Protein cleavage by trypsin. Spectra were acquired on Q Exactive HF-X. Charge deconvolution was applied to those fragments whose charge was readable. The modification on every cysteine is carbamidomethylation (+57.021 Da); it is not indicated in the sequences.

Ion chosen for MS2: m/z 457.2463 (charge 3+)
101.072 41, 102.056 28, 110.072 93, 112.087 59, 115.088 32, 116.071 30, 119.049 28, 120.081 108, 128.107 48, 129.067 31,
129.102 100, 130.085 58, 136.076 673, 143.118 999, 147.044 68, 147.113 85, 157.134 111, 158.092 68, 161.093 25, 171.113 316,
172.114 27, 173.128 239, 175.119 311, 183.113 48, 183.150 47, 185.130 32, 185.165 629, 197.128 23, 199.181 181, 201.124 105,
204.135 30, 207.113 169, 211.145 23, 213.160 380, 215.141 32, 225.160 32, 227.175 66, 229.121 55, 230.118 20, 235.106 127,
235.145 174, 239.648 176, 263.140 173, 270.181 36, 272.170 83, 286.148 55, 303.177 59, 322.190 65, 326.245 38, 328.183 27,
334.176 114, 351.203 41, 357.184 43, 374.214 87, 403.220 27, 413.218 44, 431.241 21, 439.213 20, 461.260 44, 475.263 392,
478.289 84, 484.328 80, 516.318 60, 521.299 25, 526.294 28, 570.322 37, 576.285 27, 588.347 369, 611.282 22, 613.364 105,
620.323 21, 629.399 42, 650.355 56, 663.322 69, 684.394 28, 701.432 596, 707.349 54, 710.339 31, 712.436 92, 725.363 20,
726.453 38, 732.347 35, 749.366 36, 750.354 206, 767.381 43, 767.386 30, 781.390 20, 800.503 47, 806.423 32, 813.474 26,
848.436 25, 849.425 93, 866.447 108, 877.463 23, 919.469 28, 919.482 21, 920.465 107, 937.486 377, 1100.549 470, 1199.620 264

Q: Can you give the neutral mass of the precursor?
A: The neutral mass is 1368.717 Da, from (m/z − 1.00728) × 3.

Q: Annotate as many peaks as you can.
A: 175.119 = y1; 322.190 = y2; 478.289 = y3; 239.648 = y3 2+; 767.381 = y6; 866.447 = y7; 937.486 = y8; 1100.549 = y9; 1199.620 = y10; 171.113 = b2; 270.181 = b3; 158.092 = y1-NH3; 461.260 = y3-NH3; 576.285 = y4-NH3; 663.322 = y5-NH3; 749.366 = y6-H2O; 750.354 = y6-NH3; 848.436 = y7-H2O; 849.425 = y7-NH3; 919.469 = y8-H2O; 920.465 = y8-NH3; 143.118 = a2; 185.165 = internal IV-CO; 207.113 = internal YA-CO; 213.160 = internal IV; 235.106 = internal YA; 235.145 = internal VY-CO; 263.140 = internal VY; 334.176 = internal VYA; 112.087 = imm. R-NH3; 120.081 = imm. F; 136.076 = imm. Y; 172.114 = b2 isotope

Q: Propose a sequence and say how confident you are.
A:
#1 GIVYAVSSDRFR	0.99

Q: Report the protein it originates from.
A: Neuronal migration protein doublecortin (Dcx, Q9ESI7), residues 67 to 78.

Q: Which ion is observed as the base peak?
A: The peak at m/z 143.118 is a2: the first 2 residues (GI), charge 1+, minus CO.

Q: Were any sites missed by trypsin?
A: Missed sites: 1, after R10.